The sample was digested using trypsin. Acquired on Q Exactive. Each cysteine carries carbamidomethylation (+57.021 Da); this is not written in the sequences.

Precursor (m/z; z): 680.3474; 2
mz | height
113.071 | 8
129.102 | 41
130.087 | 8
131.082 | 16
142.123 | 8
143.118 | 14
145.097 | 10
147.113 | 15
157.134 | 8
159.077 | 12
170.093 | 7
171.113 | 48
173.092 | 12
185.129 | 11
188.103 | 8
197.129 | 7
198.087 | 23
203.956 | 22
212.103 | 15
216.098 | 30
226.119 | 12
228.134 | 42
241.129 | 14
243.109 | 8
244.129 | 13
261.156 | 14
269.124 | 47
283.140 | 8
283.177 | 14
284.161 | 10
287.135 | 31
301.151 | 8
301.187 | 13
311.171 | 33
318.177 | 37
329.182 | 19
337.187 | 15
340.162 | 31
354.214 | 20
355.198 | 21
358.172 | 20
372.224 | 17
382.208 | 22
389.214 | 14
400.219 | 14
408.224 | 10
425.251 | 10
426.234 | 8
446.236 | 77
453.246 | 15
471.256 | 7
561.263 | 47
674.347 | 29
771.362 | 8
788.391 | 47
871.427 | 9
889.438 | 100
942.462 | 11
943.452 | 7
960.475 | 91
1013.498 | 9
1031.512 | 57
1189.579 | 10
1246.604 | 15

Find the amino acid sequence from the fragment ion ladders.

Since the precursor at m/z 680.3474 has charge 2+, its neutral mass is 1358.680 Da.

y ladder from the C-terminus, baseline water + proton = 19.018:
y1 147.113: +128.095 = K
y2 261.156: +114.043 = N
y3 318.177: +57.021 = G
y4 389.214: +71.037 = A
y5 446.236: +57.022 = G
y6 561.263: +115.027 = D
y7 674.347: +113.084 = L/I
y8 788.391: +114.044 = N
y9 889.438: +101.047 = T
y10 960.475: +71.037 = A
y11 1031.512: +71.037 = A
y13 1189.579: +158.067 = a gap, perhaps A + S, or G + T
y14 1246.604: +57.025 = G
Delta (MH+ - last y): 113.08 = L/I

b series, N-terminal residue first, counted from a proton (1.007):
b2 171.113: +170.106 = a gap, perhaps A + V, or G + L/I
b3 228.134: +57.021 = G
b4 329.182: +101.048 = T
b5 400.219: +71.037 = A
b6 471.256: +71.037 = A

LGGTAATNLDGAGNK is the matched peptide, and its calculated mass is 1358.679 Da. These steps cannot tell L from I.

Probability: 0.99
Identified fragments: 147.113 -> y1; 261.156 -> y2; 318.177 -> y3; 389.214 -> y4; 446.236 -> y5; 561.263 -> y6; 674.347 -> y7; 788.391 -> y8; 889.438 -> y9; 960.475 -> y10; 1031.512 -> y11; 1189.579 -> y13; 1246.604 -> y14; 171.113 -> b2; 228.134 -> b3; 329.182 -> b4; 400.219 -> b5; 471.256 -> b6; 129.102 -> y1-H2O; 130.087 -> y1-NH3; 244.129 -> y2-NH3; 301.151 -> y3-NH3; 771.362 -> y8-NH3; 871.427 -> y9-H2O; 942.462 -> y10-H2O; 943.452 -> y10-NH3; 1013.498 -> y11-H2O; 311.171 -> b4-H2O; 382.208 -> b5-H2O; 453.246 -> b6-H2O; 143.118 -> a2; 301.187 -> a4; 372.224 -> a5; 131.082 -> internal GT-CO; 145.097 -> internal TA-CO; 159.077 -> internal GT; 173.092 -> internal TA; 188.103 -> internal TN-CO; 198.087 -> internal TN-H2O; 216.098 -> internal TN; 243.109 -> internal AGN; 269.124 -> internal ATN-H2O; 287.135 -> internal ATN; 358.172 -> internal AATN